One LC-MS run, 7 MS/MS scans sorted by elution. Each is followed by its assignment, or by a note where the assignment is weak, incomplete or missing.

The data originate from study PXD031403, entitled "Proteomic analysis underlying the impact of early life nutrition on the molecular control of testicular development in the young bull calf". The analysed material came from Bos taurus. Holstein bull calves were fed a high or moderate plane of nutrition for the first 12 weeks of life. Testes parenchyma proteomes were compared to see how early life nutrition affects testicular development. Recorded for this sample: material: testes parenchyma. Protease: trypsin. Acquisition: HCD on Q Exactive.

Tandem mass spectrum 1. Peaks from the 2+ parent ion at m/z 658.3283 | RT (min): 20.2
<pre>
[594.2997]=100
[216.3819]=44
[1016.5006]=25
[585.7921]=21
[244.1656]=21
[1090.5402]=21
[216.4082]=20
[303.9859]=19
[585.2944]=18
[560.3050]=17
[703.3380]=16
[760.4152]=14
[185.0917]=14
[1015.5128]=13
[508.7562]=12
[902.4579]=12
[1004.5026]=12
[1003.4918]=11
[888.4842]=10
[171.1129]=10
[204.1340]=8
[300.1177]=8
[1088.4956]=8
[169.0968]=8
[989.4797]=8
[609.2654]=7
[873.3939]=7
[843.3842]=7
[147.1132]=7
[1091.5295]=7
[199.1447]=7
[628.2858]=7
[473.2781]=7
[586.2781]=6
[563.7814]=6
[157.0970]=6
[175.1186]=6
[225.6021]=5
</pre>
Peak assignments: 147.1132 y1, 157.0970 int(PS-CO), 169.0968 int(AP), 185.0917 int(PS), 244.1656 y2, 300.1177 int(PSD), 473.2781 y4, 560.3050 y5, 585.2944 y11-H2O++, 585.7921 y11-NH3++, 594.2997 y11++, 760.4152 y7, 843.3842 b9, 888.4842 y8, 1090.5402 y10
Proposed peptides:
* GAPSDQTVSQTPK - 99%
Molecular formula: C54H90N16O22
Precursor error: +0.4 ppm
Intensity explained: 50%
Measured neutral mass: 1314.642 Da

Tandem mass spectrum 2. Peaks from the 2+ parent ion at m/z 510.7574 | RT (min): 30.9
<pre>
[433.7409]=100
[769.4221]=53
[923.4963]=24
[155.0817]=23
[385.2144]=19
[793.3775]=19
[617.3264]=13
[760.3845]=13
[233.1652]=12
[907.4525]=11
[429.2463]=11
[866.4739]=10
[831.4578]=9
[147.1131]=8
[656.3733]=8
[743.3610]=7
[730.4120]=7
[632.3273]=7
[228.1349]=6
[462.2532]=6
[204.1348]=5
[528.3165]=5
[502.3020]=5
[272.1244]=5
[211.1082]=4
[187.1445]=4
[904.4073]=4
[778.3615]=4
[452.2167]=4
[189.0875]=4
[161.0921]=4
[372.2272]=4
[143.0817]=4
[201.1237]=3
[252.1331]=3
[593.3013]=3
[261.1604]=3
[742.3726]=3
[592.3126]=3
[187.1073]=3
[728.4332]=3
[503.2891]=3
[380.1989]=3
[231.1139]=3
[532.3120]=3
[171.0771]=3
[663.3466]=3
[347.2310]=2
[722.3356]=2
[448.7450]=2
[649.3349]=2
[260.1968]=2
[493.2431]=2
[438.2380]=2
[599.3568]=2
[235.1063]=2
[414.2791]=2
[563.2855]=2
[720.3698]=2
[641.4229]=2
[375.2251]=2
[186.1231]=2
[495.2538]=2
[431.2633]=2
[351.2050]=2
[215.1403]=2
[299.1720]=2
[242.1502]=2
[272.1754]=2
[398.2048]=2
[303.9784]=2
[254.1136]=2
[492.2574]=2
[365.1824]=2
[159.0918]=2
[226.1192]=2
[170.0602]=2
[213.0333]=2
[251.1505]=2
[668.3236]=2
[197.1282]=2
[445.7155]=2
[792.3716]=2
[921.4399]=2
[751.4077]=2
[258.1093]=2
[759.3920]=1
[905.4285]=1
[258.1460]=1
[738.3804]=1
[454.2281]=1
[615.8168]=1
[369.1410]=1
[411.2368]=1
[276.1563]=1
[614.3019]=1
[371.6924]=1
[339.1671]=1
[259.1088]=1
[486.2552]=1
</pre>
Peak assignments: 147.1131 y1, 211.1082 b2-NH3, 228.1349 b2, 260.1968 y2, 299.1720 b3, 347.2310 y3, 452.2167 y8-H2O++, 462.2532 y4, 593.3013 y5, 722.3356 y6, 793.3775 y7, 904.4073 y8-NH3, 921.4399 y8
Proposed peptides:
* VQAEMDSIK - 90%
Molecular formula: C42H73N11O16S
Precursor error: +4.4 ppm
Intensity explained: 12%
Measured neutral mass: 1019.500 Da

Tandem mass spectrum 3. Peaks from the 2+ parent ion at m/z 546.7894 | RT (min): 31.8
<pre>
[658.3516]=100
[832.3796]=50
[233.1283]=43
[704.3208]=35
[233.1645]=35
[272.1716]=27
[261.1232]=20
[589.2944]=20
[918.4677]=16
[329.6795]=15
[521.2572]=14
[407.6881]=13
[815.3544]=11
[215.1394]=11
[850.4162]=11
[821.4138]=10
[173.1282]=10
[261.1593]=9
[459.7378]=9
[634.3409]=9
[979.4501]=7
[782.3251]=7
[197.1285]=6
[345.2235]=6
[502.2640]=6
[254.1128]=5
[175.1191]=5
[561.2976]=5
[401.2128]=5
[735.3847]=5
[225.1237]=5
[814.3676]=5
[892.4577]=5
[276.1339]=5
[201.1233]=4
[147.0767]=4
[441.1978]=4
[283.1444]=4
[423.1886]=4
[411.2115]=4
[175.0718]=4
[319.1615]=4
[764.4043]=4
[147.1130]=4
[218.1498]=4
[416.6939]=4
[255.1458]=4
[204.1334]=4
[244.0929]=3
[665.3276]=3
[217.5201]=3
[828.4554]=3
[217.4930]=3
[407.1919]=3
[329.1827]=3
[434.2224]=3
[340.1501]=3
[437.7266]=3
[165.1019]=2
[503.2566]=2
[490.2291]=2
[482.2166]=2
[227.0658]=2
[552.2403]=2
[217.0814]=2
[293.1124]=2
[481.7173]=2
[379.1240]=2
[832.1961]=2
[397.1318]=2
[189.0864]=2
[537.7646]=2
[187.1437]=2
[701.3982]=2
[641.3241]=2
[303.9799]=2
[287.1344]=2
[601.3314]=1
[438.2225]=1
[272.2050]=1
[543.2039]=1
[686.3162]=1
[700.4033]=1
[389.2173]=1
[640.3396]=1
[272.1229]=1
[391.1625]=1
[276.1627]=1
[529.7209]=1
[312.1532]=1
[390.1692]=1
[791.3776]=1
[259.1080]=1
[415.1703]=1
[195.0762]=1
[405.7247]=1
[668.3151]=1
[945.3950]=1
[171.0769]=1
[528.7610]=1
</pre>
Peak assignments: 173.1282 a2, 175.1191 y1, 201.1233 b2, 276.1627 y2, 312.1532 b3-NH3, 329.1827 b3, 437.7266 y7-H2O++, 438.2225 y7-NH3++, 552.2403 y4, 601.3314 y5-CH4SO, 665.3276 y5, 700.4033 y6-CH4SO, 764.4043 y6, 828.4554 y7-CH4SO, 892.4577 y7, 918.4677 b8
Proposed peptides:
* TVQVIM(+15.99)ETR - 90%
Molecular formula: C45H81N13O16S
Precursor error: -0.2 ppm
Intensity explained: 9%
Measured neutral mass: 1091.564 Da

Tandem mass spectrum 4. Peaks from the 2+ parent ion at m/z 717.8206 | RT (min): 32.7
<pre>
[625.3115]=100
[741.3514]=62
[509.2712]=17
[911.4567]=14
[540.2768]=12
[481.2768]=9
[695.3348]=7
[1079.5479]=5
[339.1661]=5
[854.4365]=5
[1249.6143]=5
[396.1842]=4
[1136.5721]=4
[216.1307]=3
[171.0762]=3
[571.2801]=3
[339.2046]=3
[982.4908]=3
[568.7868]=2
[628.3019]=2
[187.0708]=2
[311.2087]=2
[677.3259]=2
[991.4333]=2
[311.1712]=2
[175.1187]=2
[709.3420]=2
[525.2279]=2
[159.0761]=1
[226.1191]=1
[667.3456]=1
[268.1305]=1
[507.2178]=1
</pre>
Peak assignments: 175.1187 y1, 991.4333 y9
Proposed peptides:
* TNEVSDDEEALGR - 60%
Measured neutral mass: 1433.627 Da

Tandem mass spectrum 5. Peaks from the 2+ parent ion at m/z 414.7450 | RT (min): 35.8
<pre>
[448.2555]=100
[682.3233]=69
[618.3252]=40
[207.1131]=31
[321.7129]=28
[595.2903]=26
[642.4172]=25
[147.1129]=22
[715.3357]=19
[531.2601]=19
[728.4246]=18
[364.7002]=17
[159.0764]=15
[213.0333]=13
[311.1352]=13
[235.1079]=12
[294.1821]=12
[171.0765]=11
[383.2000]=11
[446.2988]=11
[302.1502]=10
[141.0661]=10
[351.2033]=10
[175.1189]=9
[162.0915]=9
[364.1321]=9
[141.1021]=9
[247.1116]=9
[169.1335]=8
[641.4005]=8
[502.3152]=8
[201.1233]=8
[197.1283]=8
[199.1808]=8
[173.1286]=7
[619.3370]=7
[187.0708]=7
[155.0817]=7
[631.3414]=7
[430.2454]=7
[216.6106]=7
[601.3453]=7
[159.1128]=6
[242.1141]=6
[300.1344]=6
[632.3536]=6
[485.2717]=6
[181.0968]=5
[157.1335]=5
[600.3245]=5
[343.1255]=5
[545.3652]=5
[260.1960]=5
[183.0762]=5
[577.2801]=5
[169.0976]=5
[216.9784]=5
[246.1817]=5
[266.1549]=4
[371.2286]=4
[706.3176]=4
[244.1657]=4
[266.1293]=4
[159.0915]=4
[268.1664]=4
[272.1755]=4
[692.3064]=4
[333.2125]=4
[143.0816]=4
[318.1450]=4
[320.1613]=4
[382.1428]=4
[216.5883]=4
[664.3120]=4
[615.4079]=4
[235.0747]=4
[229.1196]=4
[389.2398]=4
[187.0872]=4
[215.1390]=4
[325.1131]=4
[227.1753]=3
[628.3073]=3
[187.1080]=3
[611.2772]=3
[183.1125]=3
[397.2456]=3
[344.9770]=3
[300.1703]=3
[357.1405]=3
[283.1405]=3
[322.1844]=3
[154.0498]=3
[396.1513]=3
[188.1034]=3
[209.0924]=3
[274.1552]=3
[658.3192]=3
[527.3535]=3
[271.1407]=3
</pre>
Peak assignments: 147.1129 y1, 159.0764 a2, 187.0708 b2, 215.1390 y4-NH3++, 246.1817 y2, 321.7129 y6++, 333.2125 y3, 446.2988 y4, 527.3535 y5-H2O, 545.3652 y5, 642.4172 y6
Proposed peptides:
* GEPVISVK - 99%
Molecular formula: C37H65N9O12
Precursor error: +0.2 ppm
Intensity explained: 14%
Measured neutral mass: 827.475 Da
Probably mixed in: FSM(+15.99)PGFK/2 at m/z 415.20, with 235.1079 b2, 294.1821 y2, 351.2033 y3, 382.1428 b3, 448.2555 y4, 595.2903 y5, 682.3233 y6

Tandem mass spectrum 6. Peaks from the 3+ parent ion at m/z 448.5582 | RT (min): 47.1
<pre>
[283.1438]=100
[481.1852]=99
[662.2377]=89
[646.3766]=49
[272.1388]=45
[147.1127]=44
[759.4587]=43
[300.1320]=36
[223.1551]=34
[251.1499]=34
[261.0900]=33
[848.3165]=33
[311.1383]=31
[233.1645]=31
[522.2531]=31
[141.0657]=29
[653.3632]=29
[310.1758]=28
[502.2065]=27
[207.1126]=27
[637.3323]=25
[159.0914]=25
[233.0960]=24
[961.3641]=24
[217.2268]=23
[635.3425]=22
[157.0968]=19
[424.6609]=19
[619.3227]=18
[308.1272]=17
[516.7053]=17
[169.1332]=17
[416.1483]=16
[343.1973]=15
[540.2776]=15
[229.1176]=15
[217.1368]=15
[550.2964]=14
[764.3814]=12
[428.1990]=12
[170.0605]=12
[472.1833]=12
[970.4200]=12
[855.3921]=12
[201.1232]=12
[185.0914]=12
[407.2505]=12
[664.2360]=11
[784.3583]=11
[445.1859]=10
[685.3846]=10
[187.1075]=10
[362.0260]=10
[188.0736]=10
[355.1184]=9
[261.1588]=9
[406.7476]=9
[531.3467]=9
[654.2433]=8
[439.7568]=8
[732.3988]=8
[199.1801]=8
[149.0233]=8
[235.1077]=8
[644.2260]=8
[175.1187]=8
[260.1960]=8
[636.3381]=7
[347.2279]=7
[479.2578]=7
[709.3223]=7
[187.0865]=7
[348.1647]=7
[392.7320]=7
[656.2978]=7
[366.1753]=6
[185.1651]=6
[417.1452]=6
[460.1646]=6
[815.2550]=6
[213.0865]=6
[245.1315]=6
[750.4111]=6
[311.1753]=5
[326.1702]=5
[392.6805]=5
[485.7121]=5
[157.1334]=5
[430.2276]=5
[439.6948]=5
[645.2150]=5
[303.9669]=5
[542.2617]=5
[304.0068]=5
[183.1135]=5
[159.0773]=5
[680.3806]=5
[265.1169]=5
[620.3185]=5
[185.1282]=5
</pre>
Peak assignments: 147.1127 y1, 207.1126 y3++, 233.1645 a2, 261.1588 b2, 392.6805 y7++, 428.1990 y8++, 485.7121 y9++, 542.2617 y10++, 656.2978 y5, 709.3223 y6-H2O, 784.3583 y7, 855.3921 y8, 970.4200 y9
Proposed peptides:
* FLLDAGADQEHK - 90%
Molecular formula: C59H90N16O20
Precursor error: +0.8 ppm
Intensity explained: 11%
Measured neutral mass: 1342.653 Da
Probably mixed in: HLDLASLK/2 at m/z 448.76, with 251.1499 b2, 260.1960 y2, 347.2279 y3, 366.1753 b3, 479.2578 b4, 531.3467 y5, 550.2964 b5, 637.3323 b6, 646.3766 y6, 750.4111 b7, 759.4587 y7

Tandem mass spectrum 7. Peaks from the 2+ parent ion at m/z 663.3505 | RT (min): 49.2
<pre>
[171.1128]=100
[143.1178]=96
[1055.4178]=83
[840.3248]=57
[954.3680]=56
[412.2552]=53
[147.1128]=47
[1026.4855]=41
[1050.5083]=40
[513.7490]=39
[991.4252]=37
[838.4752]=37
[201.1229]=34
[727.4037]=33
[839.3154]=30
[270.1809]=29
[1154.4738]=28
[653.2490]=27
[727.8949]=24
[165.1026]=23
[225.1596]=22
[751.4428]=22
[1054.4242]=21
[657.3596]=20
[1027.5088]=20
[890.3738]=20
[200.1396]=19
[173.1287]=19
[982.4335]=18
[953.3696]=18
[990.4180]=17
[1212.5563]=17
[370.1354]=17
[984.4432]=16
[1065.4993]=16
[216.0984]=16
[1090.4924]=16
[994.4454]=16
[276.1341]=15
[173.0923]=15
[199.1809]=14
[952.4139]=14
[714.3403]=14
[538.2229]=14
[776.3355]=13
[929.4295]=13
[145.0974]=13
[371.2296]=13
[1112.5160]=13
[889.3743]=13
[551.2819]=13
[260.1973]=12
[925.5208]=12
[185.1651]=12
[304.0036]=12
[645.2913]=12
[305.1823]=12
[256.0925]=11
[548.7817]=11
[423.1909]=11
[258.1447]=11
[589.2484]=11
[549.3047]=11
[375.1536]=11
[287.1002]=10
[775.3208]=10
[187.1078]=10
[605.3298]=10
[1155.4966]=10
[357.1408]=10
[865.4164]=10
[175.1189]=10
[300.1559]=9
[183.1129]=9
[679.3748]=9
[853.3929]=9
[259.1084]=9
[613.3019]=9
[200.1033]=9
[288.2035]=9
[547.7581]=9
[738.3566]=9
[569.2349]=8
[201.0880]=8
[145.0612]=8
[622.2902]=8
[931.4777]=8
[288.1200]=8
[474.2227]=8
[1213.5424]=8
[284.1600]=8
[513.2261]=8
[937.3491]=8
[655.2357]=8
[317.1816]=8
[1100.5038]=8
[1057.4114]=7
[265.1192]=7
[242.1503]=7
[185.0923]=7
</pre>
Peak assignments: 145.0974 a2, 147.1128 y1, 173.0923 b2, 200.1396 y2-H2O, 201.1229 y2-NH3, 288.1200 b3, 357.1408 b4-H2O, 375.1536 b4, 412.2552 y4, 751.4428 y7, 838.4752 y8
Proposed peptides:
* TADSISPLEPPAK - 90%
Molecular formula: C58H96N14O21
Precursor error: -0.8 ppm
Intensity explained: 14%
Measured neutral mass: 1324.686 Da